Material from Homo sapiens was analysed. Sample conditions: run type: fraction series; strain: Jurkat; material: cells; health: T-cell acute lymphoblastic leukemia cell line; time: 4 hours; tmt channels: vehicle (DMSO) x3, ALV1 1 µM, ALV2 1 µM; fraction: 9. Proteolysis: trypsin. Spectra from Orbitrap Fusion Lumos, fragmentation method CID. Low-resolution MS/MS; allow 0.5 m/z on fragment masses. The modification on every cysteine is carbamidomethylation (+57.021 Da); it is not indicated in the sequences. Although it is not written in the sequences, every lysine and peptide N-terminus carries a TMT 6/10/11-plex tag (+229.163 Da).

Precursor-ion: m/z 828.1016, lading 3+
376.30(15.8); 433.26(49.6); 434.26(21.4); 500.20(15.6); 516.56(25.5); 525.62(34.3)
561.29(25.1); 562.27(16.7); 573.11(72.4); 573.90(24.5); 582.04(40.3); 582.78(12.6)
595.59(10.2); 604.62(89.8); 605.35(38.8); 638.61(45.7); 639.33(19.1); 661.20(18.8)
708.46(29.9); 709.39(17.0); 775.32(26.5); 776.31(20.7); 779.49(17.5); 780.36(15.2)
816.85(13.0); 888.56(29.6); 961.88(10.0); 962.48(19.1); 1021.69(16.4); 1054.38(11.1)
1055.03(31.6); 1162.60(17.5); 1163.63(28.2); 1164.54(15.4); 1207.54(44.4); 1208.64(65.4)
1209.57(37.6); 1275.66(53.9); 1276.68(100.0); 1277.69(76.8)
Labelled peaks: 604.62 is y9²⁺, 1275.66 is b9, 433.26 is y2, 638.61 is b9²⁺, 1207.54 is y9, 708.46 is y4, 561.29 is y3, 661.20 is y10²⁺, 779.49 is y5, 1162.60 is b8, 709.39 is y4+i, 376.30 is y1, 961.88 is b15²⁺
Candidate peptides:
1) QQEFADTLLPDSEAFQGK (90%)
Mods: only the fixed ones; Chemical formula: C105[13C]8H174N24[15N]2O36; Precursor error: +1.5 ppm; Bonds covered: 7 of 17; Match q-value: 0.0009; Source protein: DnaJ homolog subfamily C member 16 (DNAJC16, Q9Y2G8); Organism: Homo sapiens; Measured neutral mass: 2481.283 Da; Stretches of unproven order: Q1-L8, P10-E13